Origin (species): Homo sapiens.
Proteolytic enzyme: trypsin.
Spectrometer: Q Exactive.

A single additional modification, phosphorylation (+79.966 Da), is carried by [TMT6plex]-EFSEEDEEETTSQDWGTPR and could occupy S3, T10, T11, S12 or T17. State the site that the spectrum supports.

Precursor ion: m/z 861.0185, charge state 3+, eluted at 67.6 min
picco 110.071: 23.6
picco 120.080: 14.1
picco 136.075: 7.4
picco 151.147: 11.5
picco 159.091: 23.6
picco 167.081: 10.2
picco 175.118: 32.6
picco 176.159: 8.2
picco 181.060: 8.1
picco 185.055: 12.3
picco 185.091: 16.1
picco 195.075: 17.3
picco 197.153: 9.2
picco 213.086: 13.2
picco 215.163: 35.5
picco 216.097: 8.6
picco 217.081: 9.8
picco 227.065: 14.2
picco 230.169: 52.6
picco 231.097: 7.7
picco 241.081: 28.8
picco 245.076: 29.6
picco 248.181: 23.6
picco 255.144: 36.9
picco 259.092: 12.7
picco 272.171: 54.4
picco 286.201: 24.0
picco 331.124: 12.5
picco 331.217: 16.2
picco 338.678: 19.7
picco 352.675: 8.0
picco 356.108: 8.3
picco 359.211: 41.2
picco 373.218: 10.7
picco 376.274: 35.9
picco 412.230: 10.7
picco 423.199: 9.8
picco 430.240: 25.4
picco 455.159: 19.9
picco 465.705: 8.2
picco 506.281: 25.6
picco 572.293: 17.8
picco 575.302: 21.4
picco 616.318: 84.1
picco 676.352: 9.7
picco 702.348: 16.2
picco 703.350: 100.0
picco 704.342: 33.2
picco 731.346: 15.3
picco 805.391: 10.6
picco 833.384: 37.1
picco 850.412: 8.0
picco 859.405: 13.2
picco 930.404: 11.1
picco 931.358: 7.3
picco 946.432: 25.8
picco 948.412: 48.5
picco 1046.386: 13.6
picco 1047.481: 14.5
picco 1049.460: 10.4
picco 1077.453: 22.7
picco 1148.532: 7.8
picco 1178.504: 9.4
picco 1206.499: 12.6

With the modification at S3, the peptide reads [TMT6plex]-EFS[Phospho]EEDEEETTSQDWGTPR. The ion evidence from b5 at 931.358, b6 at 1046.386 and y10 at 1148.532 matches a modified S3 and not a modification on T10. Checked against b6 at 1046.386, y9 at 1047.481 and y10 at 1148.532: S3 fits, no fit for T11. Checked against y8 at 946.432, b6 at 1046.386 and y9 at 1047.481: S3 fits, no fit for S12.

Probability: 0.99
Peak assignments: immonium F = 120.080, immonium W = 159.091, y1 = 175.118, internal ET-H2O = 213.086, internal SQ = 216.097, internal ED-CO = 217.081, internal ED-H2O = 227.065, whole tag = 230.169, internal ET = 231.097, internal EE-H2O = 241.081, internal ED = 245.076, y2-NH3 = 255.144, internal EE = 259.092, y2 = 272.171, internal SQD = 331.124, a1 = 331.217, b1 = 359.211, y3 = 373.218, y4-H2O = 412.230, y4 = 430.240, b2 = 506.281, b3-H3PO4 = 575.302, y5 = 616.318, b4-H3PO4 = 704.342, y6 = 731.346, b5-H3PO4 = 833.384, y7 = 859.405, b5 = 931.358, y8 = 946.432, b6-H3PO4 = 948.412, b6 = 1046.386, y9 = 1047.481, b7-H3PO4 = 1077.453, y10 = 1148.532, b8-H3PO4 = 1206.499